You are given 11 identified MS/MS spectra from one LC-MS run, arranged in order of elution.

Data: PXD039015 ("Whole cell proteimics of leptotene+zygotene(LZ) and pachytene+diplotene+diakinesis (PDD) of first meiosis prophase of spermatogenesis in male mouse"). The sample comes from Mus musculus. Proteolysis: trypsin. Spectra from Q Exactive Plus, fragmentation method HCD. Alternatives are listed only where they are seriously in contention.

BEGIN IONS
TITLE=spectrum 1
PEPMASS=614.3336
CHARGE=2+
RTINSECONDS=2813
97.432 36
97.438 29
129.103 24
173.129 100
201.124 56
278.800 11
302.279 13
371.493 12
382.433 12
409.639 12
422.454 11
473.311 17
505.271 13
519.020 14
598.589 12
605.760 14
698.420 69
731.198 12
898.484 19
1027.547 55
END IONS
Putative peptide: TVEAEPQPTKK (probable, 90%)
Molecular formula: C53H90N14O19; Error: +1.6 ppm; Bonds covered: 3 of 10; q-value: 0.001; Protein's organism: Mus musculus; Neutral mass: 1226.653 Da
Assignments: 173.129 [a2], 698.420 [y6], 201.124 [b2], 1027.547 [y9], 129.103 [y1-H2O], 473.311 [y4], 505.271 [y9-H2O^2+]

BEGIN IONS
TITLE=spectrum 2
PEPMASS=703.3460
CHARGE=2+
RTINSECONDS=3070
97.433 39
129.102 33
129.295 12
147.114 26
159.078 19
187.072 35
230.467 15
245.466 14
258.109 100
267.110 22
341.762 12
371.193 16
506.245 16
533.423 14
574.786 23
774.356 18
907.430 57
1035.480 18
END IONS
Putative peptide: DAALQGTKDETEK (secure, 99%)
Molecular formula: C57H96N16O25; Error: +3.0 ppm; Bonds covered: 6 of 12; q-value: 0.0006; Protein's organism: Mus musculus; Neutral mass: 1404.677 Da
Assignments: 258.109 [b3], 907.430 [y8], 187.072 [b2], 129.102 [y1-H2O], 147.114 [y1], 574.786 [y10^2+], 159.078 [a2], 1035.480 [y9], 506.245 [y4], 371.193 [b4]

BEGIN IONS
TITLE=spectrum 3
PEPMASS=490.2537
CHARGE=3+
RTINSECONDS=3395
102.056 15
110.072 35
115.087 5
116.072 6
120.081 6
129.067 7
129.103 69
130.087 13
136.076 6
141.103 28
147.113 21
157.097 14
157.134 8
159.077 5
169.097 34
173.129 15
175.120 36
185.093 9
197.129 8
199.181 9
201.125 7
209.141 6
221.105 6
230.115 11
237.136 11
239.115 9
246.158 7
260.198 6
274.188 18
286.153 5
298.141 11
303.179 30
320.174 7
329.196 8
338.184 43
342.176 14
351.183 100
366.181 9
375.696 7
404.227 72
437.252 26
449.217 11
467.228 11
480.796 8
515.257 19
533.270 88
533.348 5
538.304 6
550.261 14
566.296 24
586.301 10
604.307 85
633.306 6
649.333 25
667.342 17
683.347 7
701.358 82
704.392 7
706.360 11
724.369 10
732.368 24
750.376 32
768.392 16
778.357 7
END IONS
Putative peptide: VTHVETTPAETGAR (secure, 99%)
Molecular formula: C61H101N19O23; Error: +5.1 ppm; Bonds covered: 12 of 13; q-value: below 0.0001; Protein's organism: Mus musculus; Neutral mass: 1467.739 Da
Assignments: 351.183 [y7^2+], 533.270 [y5], 604.307 [y6], 701.358 [y7], 404.227 [y4], 338.184 [b3], 175.120 [y1], 110.072 [Imm-H], 169.097 [PA internal], 750.376 [b7-H2O], 303.179 [y3], 141.103 [PA-CO internal], 437.252 [b4], 649.333 [b6-H2O], 566.296 [b5], 515.257 [y5-H2O], 667.342 [b6], 768.392 [b7], 102.056 [Imm-E], 173.129 [a2], 342.176 [y7-H2O^2+], 237.136 [HV internal], 298.141 [PAE internal], 467.228 [THVE internal], 230.115 [TGA internal], 586.301 [y6-H2O], 239.115 [TH internal], 366.181 [HVE internal], 201.125 [b2], 320.174 [b3-H2O], 683.347 [y7-H2O], 375.696 [b7-H2O^2+], 129.067 [GA internal], 246.158 [y2], 209.141 [HV-CO internal], 221.105 [TH-H2O internal], 538.304 [a5], 159.077 [TG internal], 286.153 [y3-NH3]

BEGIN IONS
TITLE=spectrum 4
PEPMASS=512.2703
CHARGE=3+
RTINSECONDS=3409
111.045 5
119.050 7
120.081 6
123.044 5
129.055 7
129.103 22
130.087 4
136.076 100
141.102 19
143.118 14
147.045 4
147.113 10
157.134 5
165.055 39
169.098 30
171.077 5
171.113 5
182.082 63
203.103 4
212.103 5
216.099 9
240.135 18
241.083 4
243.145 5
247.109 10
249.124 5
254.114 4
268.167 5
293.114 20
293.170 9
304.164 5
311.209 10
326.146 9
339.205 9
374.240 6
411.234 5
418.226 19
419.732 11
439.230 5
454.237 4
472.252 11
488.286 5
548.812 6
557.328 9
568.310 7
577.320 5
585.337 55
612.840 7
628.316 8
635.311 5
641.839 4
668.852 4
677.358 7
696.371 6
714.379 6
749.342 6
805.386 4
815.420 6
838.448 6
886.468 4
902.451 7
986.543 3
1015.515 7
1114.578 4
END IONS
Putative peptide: APAVGKKASQASQEY (probable, 90%)
Molecular formula: C66H107N19O23; Error: +6.7 ppm; Bonds covered: 6 of 14; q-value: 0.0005; Protein's organism: Mus musculus; Neutral mass: 1533.789 Da
Assignments: 136.076 [Imm-Y], 182.082 [y1], 169.098 [b2], 293.114 [y2-H2O], 141.102 [a2], 240.135 [b3], 311.209 [a4], 339.205 [b4], 677.358 [b14^2+], 612.840 [b13^2+], 548.812 [b12^2+], 268.167 [PAV internal], 668.852 [b14-NH3^2+]
Looks chimeric with: NKQTYSTEPNNLK, charge 3, m/z 512.93; its peaks: 147.113 [y1], 243.145 [b2], 374.240 [y3], 472.252 [b4], 488.286 [y4], 585.337 [y5], 714.379 [y6]

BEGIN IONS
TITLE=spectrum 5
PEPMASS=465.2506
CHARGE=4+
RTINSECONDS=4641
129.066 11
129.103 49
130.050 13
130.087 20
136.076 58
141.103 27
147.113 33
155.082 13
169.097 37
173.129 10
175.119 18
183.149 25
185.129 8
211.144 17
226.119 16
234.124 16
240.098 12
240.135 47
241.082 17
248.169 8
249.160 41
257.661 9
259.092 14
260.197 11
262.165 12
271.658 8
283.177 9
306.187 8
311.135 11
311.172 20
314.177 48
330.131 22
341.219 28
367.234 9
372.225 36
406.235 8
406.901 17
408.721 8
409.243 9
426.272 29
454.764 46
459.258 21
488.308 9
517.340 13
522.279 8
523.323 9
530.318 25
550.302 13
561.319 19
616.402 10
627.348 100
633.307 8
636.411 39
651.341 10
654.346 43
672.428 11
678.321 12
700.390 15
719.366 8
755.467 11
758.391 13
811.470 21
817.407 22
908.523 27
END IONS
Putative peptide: [Acetyl]-SEAAPAAPAAAPPAEKAPAK (probable, 90%)
Molecular formula: C82H132N22O27; Error: +5.4 ppm; Bonds covered: 8 of 19; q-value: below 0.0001; Protein's organism: Mus musculus; Neutral mass: 1856.973 Da
Assignments: 129.103 [y1-H2O], 240.135 [AAP internal], 454.764 [y9^2+], 249.160 [y5-NH3^2+], 147.113 [y1], 908.523 [y9], 330.131 [b3], 811.470 [y8], 311.172 [AAPA internal], 130.087 [y1-NH3], 561.319 [y12^2+], 241.082 [b2-H2O], 406.901 [y13^3+], 259.092 [b2], 130.050 [b1], 406.235 [y8^2+]

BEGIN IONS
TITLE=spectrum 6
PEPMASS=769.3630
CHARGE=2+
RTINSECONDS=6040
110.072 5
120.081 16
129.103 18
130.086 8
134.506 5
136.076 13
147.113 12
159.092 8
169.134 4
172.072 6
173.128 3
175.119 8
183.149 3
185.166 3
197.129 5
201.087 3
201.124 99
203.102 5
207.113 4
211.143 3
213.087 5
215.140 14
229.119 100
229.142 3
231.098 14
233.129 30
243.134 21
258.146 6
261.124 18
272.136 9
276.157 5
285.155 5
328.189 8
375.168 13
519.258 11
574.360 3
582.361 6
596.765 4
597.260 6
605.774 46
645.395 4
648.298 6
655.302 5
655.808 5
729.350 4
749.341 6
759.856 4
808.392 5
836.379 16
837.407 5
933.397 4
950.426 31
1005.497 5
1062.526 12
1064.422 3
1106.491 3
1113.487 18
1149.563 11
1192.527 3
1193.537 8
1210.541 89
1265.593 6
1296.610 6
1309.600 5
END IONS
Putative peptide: DIVPYNSTEGWEK (secure, 99%)
Molecular formula: C69H100N16O24; Error: +1.2 ppm; Bonds covered: 10 of 12; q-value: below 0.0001; Protein's organism: Mus musculus; Neutral mass: 1536.711 Da
Assignments: 229.119 [b2], 201.124 [a2], 1210.541 [y10], 605.774 [y10^2+], 950.426 [y8], 233.129 [PY-CO internal], 1113.487 [y9], 261.124 [PY internal], 129.103 [y1-H2O], 836.379 [y7], 231.098 [TE internal], 375.168 [PYN internal], 136.076 [Imm-Y], 147.113 [y1], 519.258 [y4], 159.092 [Imm-W], 328.189 [b3], 130.086 [y1-NH3], 648.298 [y5], 749.341 [y6], 597.260 [y10-NH3^2+], 258.146 [y2-H2O], 1309.600 [y11], 203.102 [TE-CO internal], 655.808 [y11^2+ isotope], 655.302 [y11^2+], 197.129 [VP internal], 276.157 [y2], 213.087 [TE-H2O internal], 169.134 [VP-CO internal], 933.397 [y8-NH3], 596.765 [y10-H2O^2+], 1192.527 [y10-H2O]

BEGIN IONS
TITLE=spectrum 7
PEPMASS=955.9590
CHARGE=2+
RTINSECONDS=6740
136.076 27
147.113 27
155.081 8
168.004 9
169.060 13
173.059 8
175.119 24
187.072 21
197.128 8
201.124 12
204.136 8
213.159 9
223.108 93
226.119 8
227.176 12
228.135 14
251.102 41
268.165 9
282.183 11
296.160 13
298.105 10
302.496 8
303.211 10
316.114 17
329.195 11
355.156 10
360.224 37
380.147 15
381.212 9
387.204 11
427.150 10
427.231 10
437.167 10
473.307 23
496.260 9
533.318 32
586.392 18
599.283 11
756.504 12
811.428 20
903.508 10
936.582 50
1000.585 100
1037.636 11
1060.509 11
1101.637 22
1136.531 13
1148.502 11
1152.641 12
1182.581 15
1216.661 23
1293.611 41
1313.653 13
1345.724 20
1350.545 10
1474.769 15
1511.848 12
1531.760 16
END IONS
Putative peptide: SYEGEEDTPM[Oxidation]GLLLGGVK (secure, 99%)
Molecular formula: C82H131N19O31S; Error: +2.9 ppm; Bonds covered: 12 of 17; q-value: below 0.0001; Protein's organism: Mus musculus; Neutral mass: 1909.903 Da
Assignments: 1000.585 [y10], 223.108 [a2], 936.582 [y10-CH4SO], 251.102 [b2], 360.224 [y4], 147.113 [y1], 136.076 [Imm-Y], 1216.661 [y12], 473.307 [y5], 1101.637 [y11], 187.072 [EG internal], 1345.724 [y13], 586.392 [y6], 316.114 [EGE internal], 1531.760 [y15], 1474.769 [y14], 380.147 [b3], 228.135 [LGG internal], 169.060 [EG-H2O internal], 756.504 [y8], 227.176 [LL internal], 1037.636 [y11-CH4SO], 437.167 [b4], 298.105 [EGE-H2O internal]

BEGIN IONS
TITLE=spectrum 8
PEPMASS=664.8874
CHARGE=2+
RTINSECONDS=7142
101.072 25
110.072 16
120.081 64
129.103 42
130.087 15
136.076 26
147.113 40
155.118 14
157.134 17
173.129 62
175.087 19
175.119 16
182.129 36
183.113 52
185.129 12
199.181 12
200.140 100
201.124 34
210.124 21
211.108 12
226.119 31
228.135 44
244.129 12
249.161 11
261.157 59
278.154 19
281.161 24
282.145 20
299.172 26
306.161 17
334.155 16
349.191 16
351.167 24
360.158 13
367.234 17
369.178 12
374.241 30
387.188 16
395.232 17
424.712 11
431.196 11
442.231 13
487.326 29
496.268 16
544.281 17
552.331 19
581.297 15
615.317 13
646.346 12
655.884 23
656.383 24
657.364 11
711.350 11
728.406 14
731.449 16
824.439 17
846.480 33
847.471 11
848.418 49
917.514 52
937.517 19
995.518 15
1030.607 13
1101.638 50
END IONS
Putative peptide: QVALADMILINK (secure, 99%)
Molecular formula: C59H105N15O17S; Error: +5.2 ppm; Bonds covered: 9 of 11; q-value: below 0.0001; Protein's organism: Mus musculus; Neutral mass: 1327.760 Da
Assignments: 200.140 [a2], 261.157 [y2], 917.514 [y8], 1101.638 [y10], 228.135 [b2], 129.103 [y1-H2O], 147.113 [y1], 846.480 [y7], 374.241 [y3], 487.326 [y4], 299.172 [b3], 101.072 [a1], 656.383 [parent-H2O^2+ isotope], 281.161 [b3-H2O], 655.884 [parent-H2O^2+], 210.124 [b2-H2O], 282.145 [b3-NH3], 937.517 [b9-H2O], 157.134 [AL-CO internal], 395.232 [b4-NH3], 824.439 [b8-H2O], 731.449 [y6], 130.087 [y1-NH3], 581.297 [b6-NH3], 1030.607 [y9], 360.158 [DMI internal], 211.108 [b2-NH3], 185.129 [AL internal], 244.129 [y2-NH3], 431.196 [LADM internal], 711.350 [b7-H2O]

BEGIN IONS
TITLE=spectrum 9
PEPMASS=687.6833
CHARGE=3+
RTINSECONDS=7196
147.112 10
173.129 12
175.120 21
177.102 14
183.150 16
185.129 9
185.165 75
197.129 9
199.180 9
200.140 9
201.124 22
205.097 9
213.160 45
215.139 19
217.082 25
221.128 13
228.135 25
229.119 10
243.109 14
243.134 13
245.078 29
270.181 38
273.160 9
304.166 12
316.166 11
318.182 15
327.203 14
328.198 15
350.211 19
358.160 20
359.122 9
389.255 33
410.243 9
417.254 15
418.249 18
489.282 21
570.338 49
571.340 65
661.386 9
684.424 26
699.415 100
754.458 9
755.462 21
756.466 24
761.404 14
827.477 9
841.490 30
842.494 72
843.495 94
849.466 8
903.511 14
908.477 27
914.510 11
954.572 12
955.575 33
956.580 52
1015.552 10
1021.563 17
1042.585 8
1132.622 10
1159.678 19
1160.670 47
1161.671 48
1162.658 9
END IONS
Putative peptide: DENPFASLTATSQPIATAAR (probable, 90%)
Molecular formula: C88H141N25O32; Error: +5.1 ppm; Bonds covered: 9 of 19; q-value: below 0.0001; Neutral mass: 2060.028 Da
Assignments: 699.415 [y7], 245.078 [b2], 217.082 [a2], 175.120 [y1], 489.282 [y5], 350.211 [y7^2+], 418.249 [y4], 914.510 [y9], 1015.552 [y10], 359.122 [b3], 827.477 [y8]

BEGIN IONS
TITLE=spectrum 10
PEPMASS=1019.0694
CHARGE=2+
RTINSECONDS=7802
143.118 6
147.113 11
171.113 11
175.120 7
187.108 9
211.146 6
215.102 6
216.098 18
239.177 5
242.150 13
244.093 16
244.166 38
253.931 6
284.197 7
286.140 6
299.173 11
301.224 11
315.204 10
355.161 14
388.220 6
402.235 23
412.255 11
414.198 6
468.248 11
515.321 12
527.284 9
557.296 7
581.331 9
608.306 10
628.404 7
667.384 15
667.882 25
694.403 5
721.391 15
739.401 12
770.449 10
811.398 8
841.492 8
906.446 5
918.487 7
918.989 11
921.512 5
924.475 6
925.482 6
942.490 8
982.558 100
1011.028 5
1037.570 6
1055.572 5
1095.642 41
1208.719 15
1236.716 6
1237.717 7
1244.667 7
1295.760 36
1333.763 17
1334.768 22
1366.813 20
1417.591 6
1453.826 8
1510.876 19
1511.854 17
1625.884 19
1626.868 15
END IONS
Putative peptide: LGLQDGSASLLPEQLLSAPK (secure, 99%)
Molecular formula: C90H153N23O30; Error: +4.4 ppm; Bonds covered: 15 of 19; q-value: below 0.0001; Protein's organism: Mus musculus; Neutral mass: 2036.124 Da
Assignments: 982.558 [y9], 1095.642 [y10], 244.166 [y2], 1295.760 [y12], 402.235 [y4], 1625.884 [y16], 216.098 [GSA internal], 244.093 [QD internal], 1208.719 [y11], 355.161 [PEQ internal], 242.150 [LQ internal], 515.321 [y5], 147.113 [y1], 412.255 [b4], 468.248 [LPEQ internal], 171.113 [b2], 299.173 [GLQ internal], 315.204 [y3], 581.331 [PEQLL internal], 527.284 [b5], 1453.826 [y14], 811.398 [b9-H2O], 942.490 [b10], 284.197 [b3], 628.404 [y6], 925.482 [b10-H2O isotope], 924.475 [b10-H2O], 414.198 [GLQD internal], 143.118 [a2], 1037.570 [b11-H2O], 211.146 [LP internal], 1055.572 [b11]

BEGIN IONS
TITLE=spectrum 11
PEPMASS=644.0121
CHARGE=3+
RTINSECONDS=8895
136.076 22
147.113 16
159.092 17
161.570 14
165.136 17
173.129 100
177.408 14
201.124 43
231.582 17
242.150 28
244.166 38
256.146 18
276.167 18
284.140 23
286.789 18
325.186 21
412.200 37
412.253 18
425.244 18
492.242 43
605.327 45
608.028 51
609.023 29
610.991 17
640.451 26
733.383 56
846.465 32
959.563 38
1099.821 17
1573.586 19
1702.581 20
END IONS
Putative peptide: SIMDLPWQIIQISETR (probable, 90%)
Molecular formula: C86H140N22O26S; Error: +5.9 ppm; Bonds covered: 7 of 15; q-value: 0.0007; Protein's organism: Mus musculus; Neutral mass: 1929.014 Da
Assignments: 173.129 [a2], 733.383 [y6], 605.327 [y5], 201.124 [b2], 492.242 [y4], 959.563 [y8], 412.200 [PWQ internal], 846.465 [y7], 242.150 [QI internal], 284.140 [PW internal], 256.146 [PW-CO internal], 276.167 [y2], 159.092 [Imm-W]